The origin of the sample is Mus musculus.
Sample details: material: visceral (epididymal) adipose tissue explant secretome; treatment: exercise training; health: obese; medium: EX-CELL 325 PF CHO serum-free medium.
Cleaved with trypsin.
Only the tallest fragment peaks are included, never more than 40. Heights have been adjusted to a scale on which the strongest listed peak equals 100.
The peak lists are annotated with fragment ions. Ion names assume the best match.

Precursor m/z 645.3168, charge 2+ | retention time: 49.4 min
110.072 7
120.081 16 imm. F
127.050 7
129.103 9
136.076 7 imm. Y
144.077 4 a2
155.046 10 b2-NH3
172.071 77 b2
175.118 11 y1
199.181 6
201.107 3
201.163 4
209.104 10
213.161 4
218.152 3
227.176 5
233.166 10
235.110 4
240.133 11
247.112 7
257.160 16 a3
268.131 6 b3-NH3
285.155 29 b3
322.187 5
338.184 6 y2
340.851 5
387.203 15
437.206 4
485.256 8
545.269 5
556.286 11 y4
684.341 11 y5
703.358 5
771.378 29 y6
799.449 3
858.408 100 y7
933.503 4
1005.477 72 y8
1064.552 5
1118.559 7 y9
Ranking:
- GNLFSSQAFYR (prob. 99%)
Molecular formula: C59H84N16O17
Error: -0.8 ppm
Explained intensity: 74%
From protein: Bile acid-CoA:amino acid N-acyltransferase (Baat, Q91X34)
Residues: 41-51
Precursor neutral mass: 1288.619 Da
Stretches of unproven order: G1-N2, A8-F9